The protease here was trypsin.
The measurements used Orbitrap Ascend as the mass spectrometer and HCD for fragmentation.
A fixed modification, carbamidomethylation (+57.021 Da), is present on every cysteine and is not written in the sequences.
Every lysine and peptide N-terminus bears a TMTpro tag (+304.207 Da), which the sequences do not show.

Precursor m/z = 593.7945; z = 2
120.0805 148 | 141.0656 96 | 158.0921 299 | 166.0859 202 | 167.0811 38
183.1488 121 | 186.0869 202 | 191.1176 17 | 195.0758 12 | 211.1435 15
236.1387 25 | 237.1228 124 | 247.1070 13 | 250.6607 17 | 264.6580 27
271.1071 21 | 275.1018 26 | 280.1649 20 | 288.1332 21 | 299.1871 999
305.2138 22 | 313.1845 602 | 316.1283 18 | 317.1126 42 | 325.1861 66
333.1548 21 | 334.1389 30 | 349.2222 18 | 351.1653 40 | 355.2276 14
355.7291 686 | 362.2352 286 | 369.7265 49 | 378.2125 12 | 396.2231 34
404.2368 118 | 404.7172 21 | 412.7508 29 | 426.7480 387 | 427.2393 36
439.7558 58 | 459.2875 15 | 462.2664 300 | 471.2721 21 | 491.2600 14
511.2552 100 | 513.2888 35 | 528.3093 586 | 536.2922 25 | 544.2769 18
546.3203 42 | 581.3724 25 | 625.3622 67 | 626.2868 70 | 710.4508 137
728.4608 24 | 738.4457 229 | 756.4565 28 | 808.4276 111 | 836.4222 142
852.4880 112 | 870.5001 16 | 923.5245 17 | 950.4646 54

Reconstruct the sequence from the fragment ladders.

The precursor's neutral mass is 1185.574 Da, given m/z 593.7945 and charge 2+.

y ladder as read from the C-terminus, with water plus a proton (19.018) as the base:
y1 166.0859: +147.0681 = F
y2 237.1228: +71.0369 = A
y3 351.1653: +114.0425 = N
Subtracting the last y ion from MH+: 835.42 = a gap that this step does not resolve

We read the b series from the N-terminus, starting from a proton (1.007):
b1 362.2352: +361.2279 = G with the terminal +304.21
b2 459.2875: +97.0523 = P
b3 626.2868: +166.9993 = S(+79.97)
b5 836.4222: +210.1354 = a gap that may be L/I + P (this step gives no order)
b6 950.4646: +114.0424 = N
Delta (MH+ - H2O - last b): 218.11 = a gap that may be A + F (this step gives no order)

The steps fix GPS[Phospho][gap 210.1354]NAF, where a mass stands for residues that they leave open.

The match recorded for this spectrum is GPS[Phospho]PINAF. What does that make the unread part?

PI weighs 210.137, for the gap of 210.1354.
Peptide mass: 1185.576 Da (calculated).

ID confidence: firm
Explained peaks:
528.3093 → b3-H3PO4
362.2352 → b1
738.4457 → b5-H3PO4
166.0859 → y1
120.0805 → Imm-F
836.4222 → b5
237.1228 → y2
852.4880 → b6-H3PO4
808.4276 → a5
626.2868 → b3
625.3622 → b4-H3PO4
325.1861 → internal PIN
950.4646 → b6
351.1653 → y3
396.2231 → internal PINA
334.1389 → y3-NH3
305.2138 → cleaved tag
333.1548 → y3-H2O
544.2769 → y5-NH3
923.5245 → b7-H3PO4
459.2875 → b2